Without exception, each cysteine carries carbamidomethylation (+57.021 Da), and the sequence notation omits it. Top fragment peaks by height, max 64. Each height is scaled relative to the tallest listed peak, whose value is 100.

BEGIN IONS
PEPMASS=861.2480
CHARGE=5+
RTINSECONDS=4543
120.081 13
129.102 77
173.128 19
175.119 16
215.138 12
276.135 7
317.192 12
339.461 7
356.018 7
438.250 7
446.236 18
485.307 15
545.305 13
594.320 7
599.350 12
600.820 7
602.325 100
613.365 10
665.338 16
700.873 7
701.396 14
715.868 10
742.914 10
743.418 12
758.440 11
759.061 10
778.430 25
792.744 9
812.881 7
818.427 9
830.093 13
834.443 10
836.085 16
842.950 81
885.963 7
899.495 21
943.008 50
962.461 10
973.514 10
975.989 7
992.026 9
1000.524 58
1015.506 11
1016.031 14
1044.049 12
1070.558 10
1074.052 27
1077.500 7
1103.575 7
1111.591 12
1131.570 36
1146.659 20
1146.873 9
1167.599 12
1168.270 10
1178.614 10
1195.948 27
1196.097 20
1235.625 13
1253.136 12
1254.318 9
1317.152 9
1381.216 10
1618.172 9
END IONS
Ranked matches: {"[Carbamyl]-SLKLNTAEDAKDVIKEIEDFDSLEALRLEGNTVGVEAAR": "99%"}
Calculated mass: 4301.2027 Da
Precursor error: +0.2 ppm
Explained intensity: 59%
Cleavages seen: 23 of 38
Source protein: Ran GTPase-activating protein 1 (RANGAP1, P46060)
Residues: 29-67
Neutral mass: 4301.204 Da
Residues the ladder does not order: S1-L4, T6-D9, A10-D12, V13-I14, E16-I17, L26-E29, G30-N31
Interpreted peaks:
y1 +R 175.119
y3 +AA 317.192
y4 +E 446.236
y5 +V 545.305
y6 +G 602.325
y7 +V 701.396
y10 +GNT 973.514
y14(2+) 742.914
y15(2+) +A 778.430
y16(2+) +E 842.950
y17(2+) +L 899.495
y18(2+) +S 943.008
y19(2+) +D 1000.524
y20(2+) +F 1074.052
y21(2+) +D 1131.570
y22(2+) +E 1196.097
y24(2+) +EI 1317.152
y25(2+) +K 1381.216
b4 485.307
b5 +N 599.350
b9 1015.506
b12(2+) +AKD 665.338
b22(2+) 1253.136
b31(3+) 1167.599
y16-17(2+) 834.443
y19-17(2+) 992.026
Imm-F 120.081
y14(2+) M+1 743.418

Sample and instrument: The specimen is from Homo sapiens. Protein digestion was performed with trypsin. Fragmentation used: HCD.